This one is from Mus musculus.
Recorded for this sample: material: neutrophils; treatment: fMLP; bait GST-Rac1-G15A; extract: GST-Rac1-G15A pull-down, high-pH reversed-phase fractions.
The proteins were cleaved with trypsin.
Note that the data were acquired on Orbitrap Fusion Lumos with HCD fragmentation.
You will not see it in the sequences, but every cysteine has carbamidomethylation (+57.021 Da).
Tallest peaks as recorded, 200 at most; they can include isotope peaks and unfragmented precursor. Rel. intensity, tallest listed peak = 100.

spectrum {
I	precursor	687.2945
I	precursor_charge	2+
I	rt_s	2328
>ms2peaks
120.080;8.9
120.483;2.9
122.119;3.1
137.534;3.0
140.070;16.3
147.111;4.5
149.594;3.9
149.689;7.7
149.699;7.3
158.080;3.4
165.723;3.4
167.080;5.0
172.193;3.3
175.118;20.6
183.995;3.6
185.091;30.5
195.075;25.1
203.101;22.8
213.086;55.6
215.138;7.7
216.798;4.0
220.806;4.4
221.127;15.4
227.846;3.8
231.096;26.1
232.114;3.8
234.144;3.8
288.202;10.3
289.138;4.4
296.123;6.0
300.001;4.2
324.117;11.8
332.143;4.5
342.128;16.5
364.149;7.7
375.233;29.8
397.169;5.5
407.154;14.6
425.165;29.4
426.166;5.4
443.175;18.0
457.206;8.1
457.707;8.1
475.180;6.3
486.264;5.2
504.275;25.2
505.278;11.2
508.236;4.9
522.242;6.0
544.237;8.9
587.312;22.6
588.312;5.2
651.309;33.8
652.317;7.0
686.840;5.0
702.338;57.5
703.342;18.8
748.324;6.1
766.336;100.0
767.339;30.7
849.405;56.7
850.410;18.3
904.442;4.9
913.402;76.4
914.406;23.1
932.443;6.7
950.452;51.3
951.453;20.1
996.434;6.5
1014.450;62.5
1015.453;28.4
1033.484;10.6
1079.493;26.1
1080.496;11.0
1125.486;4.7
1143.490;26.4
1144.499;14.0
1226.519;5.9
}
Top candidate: ETETFDM[Oxidation]ESLR
Estimated confidence: 99%
Modifications: oxidation on M7
Monoisotopic mass: 1372.5817 Da
Precursor error: -5.2 ppm
Explained intensity: 77%
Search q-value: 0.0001
Source protein: Serine/threonine-protein kinase TAO3 (Taok3, Q8BYC6)
Organism: Mus musculus
Neutral mass: 1372.574 Da
Order taken from the database: E1-T2
Labelled peaks: F immonium = 120.080; y1+ = 175.118; a2+ = 203.101; b2-H2O+ = 213.086; b2+ = 231.096; y2+ = 288.202; a3+ = 332.143; b3-H2O+ = 342.128; int. TFD = 364.149; y3+ = 375.233; b4-H2O+ = 443.175; y7++ = 457.206; y7++ isotope = 457.707; y4-H2O+ = 486.264; y4+ = 504.275; y4+ isotope = 505.278; y5-CH4SO+ = 587.312; y5-CH4SO+ isotope = 588.312; y5+ = 651.309; y5+ isotope = 652.317; y6-CH4SO+ = 702.338; y6-CH4SO+ isotope = 703.342; y6-H2O+ = 748.324; y6+ = 766.336; y6+ isotope = 767.339; y7-CH4SO+ = 849.405; y7-CH4SO+ isotope = 850.410; y7+ = 913.402; y7+ isotope = 914.406; y8-CH4SO+ = 950.452; y8-CH4SO+ isotope = 951.453; y8-H2O+ = 996.434; y8+ = 1014.450; y8+ isotope = 1015.453; y9-CH4SO+ = 1079.493; y9-CH4SO+ isotope = 1080.496; y9-H2O+ = 1125.486; y9+ = 1143.490; y9+ isotope = 1144.499; y10-H2O+ = 1226.519